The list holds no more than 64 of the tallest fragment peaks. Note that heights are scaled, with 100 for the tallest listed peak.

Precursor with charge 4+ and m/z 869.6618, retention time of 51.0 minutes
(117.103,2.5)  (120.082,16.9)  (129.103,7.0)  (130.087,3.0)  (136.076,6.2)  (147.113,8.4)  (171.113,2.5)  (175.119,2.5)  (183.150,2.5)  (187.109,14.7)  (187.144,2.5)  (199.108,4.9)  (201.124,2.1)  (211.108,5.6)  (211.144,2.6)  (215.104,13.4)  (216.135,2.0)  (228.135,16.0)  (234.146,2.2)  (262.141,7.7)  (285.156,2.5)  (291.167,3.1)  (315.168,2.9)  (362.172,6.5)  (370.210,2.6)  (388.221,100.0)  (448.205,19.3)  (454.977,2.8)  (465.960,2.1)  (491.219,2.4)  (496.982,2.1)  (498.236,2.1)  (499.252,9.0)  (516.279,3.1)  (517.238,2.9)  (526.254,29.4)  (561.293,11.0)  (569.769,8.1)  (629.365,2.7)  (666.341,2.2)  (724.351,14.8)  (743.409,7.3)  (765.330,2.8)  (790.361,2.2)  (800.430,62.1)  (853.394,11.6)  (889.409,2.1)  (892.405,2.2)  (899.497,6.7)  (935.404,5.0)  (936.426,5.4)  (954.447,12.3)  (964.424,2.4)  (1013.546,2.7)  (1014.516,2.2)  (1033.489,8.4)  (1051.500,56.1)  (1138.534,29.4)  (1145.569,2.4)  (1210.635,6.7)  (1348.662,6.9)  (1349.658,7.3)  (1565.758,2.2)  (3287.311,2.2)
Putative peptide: [Acetyl]-SMVATIDSQHGIEKVQSNC[Carbamidomethyl]PLSPTEYLGEDK
Posterior probability: 90%
Modified residues: acetylation on the N-terminus and carbamidomethylation on C19
Intensity explained: 47%
Bond coverage: 10 of 30
Protein match: von Willebrand factor A domain-containing protein 5A (VWA5A, O00534)
Position in protein: 181-211
Neutral mass: 3474.618 Da
Order taken from the database: S1-C19, P20-L21, G28-E29
Peak labels:
129.103  y1-H2O
130.087  y1-NH3
136.076  immonium Y
147.113  y1
171.113  internal VA
183.150  internal PL-CO
199.108  internal PT
201.124  internal LS
211.144  internal PL
228.135  internal VQ
262.141  y2
315.168  internal VQS
448.205  y4
491.219  internal PTEY
526.254  y9(2+)
561.293  y5
569.769  y10(2+)
724.351  y6
853.394  y7
954.447  y8
1033.489  y9-H2O
1051.500  y9
1138.534  y10
1348.662  y12
1349.658  y24-H2O(2+)

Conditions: The sample was obtained from Homo sapiens. Fragment ions were generated by HCD.